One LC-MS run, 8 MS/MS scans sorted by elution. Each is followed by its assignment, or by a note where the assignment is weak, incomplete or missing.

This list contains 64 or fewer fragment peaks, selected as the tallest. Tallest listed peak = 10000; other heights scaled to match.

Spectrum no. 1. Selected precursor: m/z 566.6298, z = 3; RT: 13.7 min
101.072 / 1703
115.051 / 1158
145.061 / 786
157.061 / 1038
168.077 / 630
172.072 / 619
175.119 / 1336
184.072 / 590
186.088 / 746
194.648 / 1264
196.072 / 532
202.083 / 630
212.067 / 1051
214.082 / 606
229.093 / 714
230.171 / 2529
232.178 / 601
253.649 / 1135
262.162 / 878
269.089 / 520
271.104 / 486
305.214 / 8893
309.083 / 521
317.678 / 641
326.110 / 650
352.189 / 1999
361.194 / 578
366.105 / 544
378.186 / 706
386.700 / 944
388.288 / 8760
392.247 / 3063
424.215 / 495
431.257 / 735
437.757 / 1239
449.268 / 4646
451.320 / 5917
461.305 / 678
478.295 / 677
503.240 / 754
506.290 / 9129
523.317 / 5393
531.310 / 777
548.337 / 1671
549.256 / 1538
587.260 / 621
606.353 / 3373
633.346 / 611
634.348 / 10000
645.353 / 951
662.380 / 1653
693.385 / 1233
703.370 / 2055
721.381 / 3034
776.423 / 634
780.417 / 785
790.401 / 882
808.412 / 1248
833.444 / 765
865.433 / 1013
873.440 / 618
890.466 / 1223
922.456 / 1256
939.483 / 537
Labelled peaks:
y1 451.320
y2 548.337
y3 662.380
y4 776.423
y5 833.444
y6 890.466
b1 392.247
b2 449.268
b3 506.290
b4 634.348
b5 721.381
b6 808.412
b7 865.433
b8 922.456
y2-NH3 531.310
y3-NH3 645.353
y6-NH3 873.440
b2-H2O 431.257
b5-H2O 703.370
b6-H2O 790.401
a3 478.295
a4 606.353
a5 693.385
a6 780.417
internal GG 115.051
internal SG 145.061
internal GN 172.072
internal NN(-17.03)-CO 184.072
internal GQ 186.088
internal SGG 202.083
internal NN(-17.03) 212.067
internal NN 229.093
internal NNN(-17.03) 326.110
Imm-Q 101.072
intact tag 305.214
Leading candidate: (+304.21)-SGGQSSGGNNN(-17.03)K(+304.21)
Match confidence: 0.75

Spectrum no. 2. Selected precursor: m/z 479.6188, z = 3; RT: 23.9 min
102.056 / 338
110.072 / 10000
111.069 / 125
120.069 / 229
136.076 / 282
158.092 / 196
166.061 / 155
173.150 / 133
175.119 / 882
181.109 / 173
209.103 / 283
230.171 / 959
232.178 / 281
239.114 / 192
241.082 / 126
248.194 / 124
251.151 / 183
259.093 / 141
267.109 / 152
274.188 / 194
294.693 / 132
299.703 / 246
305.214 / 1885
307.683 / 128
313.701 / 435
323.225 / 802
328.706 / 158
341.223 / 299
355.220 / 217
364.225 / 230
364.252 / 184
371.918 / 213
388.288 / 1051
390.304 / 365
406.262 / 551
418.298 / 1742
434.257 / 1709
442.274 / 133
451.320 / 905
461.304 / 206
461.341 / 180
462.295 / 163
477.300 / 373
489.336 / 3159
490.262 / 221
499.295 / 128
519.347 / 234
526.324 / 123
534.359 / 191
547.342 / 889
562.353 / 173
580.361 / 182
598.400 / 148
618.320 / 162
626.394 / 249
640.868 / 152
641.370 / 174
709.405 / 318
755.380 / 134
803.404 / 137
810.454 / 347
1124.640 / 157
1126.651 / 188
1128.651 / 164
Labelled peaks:
y3 709.405
y4 810.454
b1 418.298
b2 489.336
b3 626.394
b3++ 313.701
b4++ 364.225
y2-H2O 259.093
b4-H2O++ 355.220
a1 390.304
a2 461.341
a3 598.400
internal AH-CO 181.109
internal AH 209.103
internal HT 239.114
internal TK(+304.21) 534.359
internal K(+304.21)E 562.353
Imm-E 102.056
Imm-H 110.072
intact tag 305.214
Leading candidate: (+304.21)-LAHTK(+304.21)EE as its M+1 isotope
Match confidence: 0.70
Competing matches: (+304.21)-LATHEEK(+304.21) as its M+1 isotope - 0.10

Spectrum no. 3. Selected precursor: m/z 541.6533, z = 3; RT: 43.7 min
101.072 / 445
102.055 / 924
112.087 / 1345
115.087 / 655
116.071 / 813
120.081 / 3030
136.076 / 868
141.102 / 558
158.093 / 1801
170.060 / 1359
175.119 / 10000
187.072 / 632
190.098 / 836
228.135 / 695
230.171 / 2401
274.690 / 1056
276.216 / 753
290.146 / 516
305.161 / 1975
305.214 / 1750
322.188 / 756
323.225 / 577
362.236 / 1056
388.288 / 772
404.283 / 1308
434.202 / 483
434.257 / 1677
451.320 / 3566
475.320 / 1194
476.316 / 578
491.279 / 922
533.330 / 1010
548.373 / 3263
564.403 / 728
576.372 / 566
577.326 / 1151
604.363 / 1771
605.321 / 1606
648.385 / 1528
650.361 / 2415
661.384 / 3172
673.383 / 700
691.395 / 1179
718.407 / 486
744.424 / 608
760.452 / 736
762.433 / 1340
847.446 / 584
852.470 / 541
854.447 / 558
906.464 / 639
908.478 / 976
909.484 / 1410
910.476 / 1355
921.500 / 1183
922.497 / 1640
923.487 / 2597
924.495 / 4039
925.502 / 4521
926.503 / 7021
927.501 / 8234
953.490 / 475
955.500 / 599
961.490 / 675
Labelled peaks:
y1 451.320
y2 548.373
y2++ 274.690
b1 404.283
b2 475.320
b3 604.363
b4 661.384
b6 847.446
b7 961.490
a3 576.372
Imm-E 102.055
intact tag 305.214
Leading candidate: (+304.21)-VAEGEGNLPK(+304.21) as its M+1 isotope
Match confidence: 0.99
Formula: C59[13C]14H122N14[15N]4O22 | Bonds covered: 8 of 9 | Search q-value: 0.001 | Residues whose order the peaks leave open: E5-G6

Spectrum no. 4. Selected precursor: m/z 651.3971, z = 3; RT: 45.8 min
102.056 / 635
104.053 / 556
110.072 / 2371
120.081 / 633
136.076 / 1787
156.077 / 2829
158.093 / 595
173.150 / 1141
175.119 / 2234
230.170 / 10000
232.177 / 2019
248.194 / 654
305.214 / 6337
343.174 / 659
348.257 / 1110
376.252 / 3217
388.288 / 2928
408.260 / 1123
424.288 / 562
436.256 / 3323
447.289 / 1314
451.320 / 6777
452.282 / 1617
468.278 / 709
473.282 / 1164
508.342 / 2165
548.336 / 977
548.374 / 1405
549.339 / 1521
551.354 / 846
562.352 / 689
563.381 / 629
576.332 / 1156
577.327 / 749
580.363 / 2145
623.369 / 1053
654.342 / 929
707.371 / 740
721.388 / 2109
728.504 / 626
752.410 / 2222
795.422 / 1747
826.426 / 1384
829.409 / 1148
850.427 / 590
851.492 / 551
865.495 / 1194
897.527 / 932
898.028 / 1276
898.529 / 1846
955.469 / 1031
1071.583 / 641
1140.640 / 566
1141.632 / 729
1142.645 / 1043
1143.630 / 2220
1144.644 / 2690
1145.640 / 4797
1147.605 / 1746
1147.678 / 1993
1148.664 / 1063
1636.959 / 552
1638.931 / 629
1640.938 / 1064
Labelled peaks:
y1 451.320
y4++ 563.381
b1 376.252
b2 447.289
b3 548.336
b5 826.426
b6 955.469
a1 348.257
Imm-E 102.056
Imm-Y 136.076
intact tag 305.214
b3 iso1 549.339
Leading candidate: (+304.21)-AATYDEIK(+304.21)K(+304.21) as its M+1 isotope
Match confidence: 0.99
Formula: C70[13C]21H150N14[15N]6O25 | Bonds covered: 6 of 8 | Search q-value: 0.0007 | Residues whose order the peaks leave open: Y4-D5, I7-K8

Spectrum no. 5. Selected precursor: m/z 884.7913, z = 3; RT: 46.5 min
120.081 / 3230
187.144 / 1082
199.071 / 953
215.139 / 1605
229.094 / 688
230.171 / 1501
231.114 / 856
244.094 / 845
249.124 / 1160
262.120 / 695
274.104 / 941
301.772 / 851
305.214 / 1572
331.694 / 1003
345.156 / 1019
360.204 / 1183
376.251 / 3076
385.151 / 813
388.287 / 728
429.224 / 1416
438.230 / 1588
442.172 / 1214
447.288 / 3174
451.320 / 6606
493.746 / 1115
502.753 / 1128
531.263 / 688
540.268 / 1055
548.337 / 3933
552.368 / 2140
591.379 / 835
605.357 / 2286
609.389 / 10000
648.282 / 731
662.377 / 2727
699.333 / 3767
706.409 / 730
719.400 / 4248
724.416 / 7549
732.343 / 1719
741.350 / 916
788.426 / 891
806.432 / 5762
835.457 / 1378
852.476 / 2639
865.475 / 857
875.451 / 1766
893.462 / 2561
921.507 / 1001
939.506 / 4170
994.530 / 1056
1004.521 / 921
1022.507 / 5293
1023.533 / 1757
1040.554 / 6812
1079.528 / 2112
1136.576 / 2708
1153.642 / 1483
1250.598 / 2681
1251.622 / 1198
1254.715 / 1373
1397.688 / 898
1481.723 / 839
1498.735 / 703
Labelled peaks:
y1 451.320
y2 552.368
y3 609.389
y4 724.416
y5 852.476
y6 939.506
y7 1040.554
y8 1153.642
b1 376.251
b2 447.288
b3 548.337
b4 605.357
b5 662.377
b6 719.400
b7 806.432
b8 893.462
b9 1022.507
b10 1079.528
b12 1250.598
y3-H2O 591.379
y4-H2O 706.409
y7-NH3 1023.533
b7-H2O 788.426
b8-H2O 875.451
a8 865.475
internal TI-CO 187.144
internal TI 215.139
internal GGN 229.094
internal FT-H2O 231.114
internal QD 244.094
internal FT 249.124
internal NF 262.120
internal SEG 274.104
Imm-F 120.081
intact tag 305.214
Leading candidate: (+304.21)-AATGGGSSEGGNFTITSQDGTK(+304.21) as its M+1 isotope
Match confidence: 0.99
Formula: C98[13C]14H181N27[15N]4O42 | Bonds covered: 19 of 21 | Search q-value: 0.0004 | Residues whose order the peaks leave open: G11-N12, F13-T14

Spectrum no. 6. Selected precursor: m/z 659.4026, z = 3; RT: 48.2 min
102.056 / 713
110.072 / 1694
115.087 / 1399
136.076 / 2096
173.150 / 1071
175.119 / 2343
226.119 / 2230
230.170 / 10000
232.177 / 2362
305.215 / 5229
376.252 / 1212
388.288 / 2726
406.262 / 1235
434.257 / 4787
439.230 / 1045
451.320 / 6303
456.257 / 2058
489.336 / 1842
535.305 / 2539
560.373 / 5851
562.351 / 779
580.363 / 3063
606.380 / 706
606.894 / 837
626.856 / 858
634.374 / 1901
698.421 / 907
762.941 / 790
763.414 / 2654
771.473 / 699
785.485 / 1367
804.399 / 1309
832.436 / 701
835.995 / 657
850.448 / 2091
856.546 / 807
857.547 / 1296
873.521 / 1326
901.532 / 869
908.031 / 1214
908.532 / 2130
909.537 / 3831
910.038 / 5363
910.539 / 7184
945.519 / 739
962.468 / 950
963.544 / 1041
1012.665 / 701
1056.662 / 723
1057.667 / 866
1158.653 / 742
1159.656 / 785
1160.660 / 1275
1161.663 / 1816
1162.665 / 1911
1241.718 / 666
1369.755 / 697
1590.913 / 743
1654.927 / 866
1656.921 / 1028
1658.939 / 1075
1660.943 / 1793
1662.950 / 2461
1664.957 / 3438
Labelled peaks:
y1 451.320
y2 580.363
y3 1012.665
y5++ 606.894
y8++ 771.473
b1 434.257
b2 535.305
b3 634.374
b4 763.414
b5 850.448
b7++ 698.421
b8++ 762.941
y2-H2O 562.351
b5-H2O 832.436
b6-H2O 945.519
a1 406.262
a3 606.380
Imm-E 102.056
intact tag 305.215
Leading candidate: (+304.21)-ETVESLK(+304.21)EK(+304.21) as its M+1 isotope
Match confidence: 0.99
Formula: C69[13C]21H154N14[15N]6O27 | Bonds covered: 8 of 8 | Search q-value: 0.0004 | Residues whose order the peaks leave open: none

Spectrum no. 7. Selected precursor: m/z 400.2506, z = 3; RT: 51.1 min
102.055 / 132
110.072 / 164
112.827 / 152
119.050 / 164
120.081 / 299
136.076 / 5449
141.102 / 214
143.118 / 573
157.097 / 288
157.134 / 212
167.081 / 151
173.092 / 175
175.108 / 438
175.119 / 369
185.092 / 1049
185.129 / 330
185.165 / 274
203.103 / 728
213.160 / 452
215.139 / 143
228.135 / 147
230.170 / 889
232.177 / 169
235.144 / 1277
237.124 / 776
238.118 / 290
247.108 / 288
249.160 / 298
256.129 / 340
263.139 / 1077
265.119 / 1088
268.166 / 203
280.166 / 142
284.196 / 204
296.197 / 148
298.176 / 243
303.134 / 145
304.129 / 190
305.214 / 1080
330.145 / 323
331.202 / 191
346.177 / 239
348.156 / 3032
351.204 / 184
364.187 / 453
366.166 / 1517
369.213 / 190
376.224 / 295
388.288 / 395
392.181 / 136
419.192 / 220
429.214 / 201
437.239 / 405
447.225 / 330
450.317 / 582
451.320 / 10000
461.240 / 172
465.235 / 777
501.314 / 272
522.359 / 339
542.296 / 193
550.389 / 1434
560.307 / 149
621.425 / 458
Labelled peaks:
y1 451.320
y2 550.389
y3 621.425
b2 203.103
b3 366.166
b4 465.235
b2-H2O 185.092
b3-H2O 348.156
b4-H2O 447.225
b5-H2O 560.307
a2 175.108
a4 437.239
internal LA-CO 157.134
internal LA 185.129
internal VL-CO 185.165
internal VL 213.160
internal YV-CO 235.144
internal TY-CO 237.124
internal TY-H2O 247.108
internal YV 263.139
internal TY 265.119
internal VLA 284.196
internal TYV-H2O 346.177
internal TYV 364.187
internal YVL 376.224
Imm-Y 136.076
intact tag 305.214
Leading candidate: TTYVLAVK(+304.21)
Match confidence: 0.99
Formula: C50[13C]7H96N10[15N]2O15 | Mass error: +0.5 ppm | Bonds covered: 6 of 7 | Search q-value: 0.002 | Residues whose order the peaks leave open: none

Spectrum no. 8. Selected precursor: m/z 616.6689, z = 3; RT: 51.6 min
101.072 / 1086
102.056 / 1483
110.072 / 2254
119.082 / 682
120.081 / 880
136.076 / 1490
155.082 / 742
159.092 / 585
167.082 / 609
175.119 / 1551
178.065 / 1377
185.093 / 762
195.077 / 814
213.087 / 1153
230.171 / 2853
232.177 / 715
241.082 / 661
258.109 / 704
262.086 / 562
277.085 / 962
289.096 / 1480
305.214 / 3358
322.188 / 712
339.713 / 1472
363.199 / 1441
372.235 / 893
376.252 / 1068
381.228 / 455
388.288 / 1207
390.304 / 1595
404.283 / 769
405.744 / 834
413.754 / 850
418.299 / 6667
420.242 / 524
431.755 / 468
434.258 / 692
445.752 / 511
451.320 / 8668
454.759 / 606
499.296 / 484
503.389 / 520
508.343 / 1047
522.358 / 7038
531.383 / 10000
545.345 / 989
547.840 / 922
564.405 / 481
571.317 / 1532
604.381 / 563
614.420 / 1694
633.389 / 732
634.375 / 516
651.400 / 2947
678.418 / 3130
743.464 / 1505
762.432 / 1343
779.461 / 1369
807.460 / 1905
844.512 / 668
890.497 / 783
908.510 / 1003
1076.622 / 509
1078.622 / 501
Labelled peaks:
y1 451.320
y2 522.358
y3 651.400
y4 779.461
b1 418.299
b2 531.383
b3 678.418
b4 807.460
b5 908.510
y3-H2O 633.389
y3-NH3 634.375
y4-NH3 762.432
y4-H2O++ 381.228
b3-CH4SO 614.420
b4-CH4SO 743.464
b5-CH4SO 844.512
b5-H2O 890.497
a1 390.304
a2 503.389
internal QE 258.109
internal TC(+57.02) 262.086
internal M(+15.99)E 277.085
internal C(+57.02)Q 289.096
Imm-Q 101.072
Imm-E 102.056
intact tag 305.214
Leading candidate: (+304.21)-LLM(+15.99)ETC(+57.02)QEAK(+304.21) as its M+1 isotope
Match confidence: 0.99
Formula: C66[13C]14H137N15[15N]4O25S2 | Bonds covered: 9 of 9 | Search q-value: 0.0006 | Residues whose order the peaks leave open: none

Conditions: Taxonomy: Arabidopsis thaliana. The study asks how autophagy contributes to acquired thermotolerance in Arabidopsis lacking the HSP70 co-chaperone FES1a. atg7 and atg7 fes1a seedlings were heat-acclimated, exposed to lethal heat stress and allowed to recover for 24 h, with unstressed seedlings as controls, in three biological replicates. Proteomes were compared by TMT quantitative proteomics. The sample: material: seedlings; medium: MS solid medium. enzyme=trypsin. The instrument in this experiment was Q Exactive HF; ions were fragmented by HCD.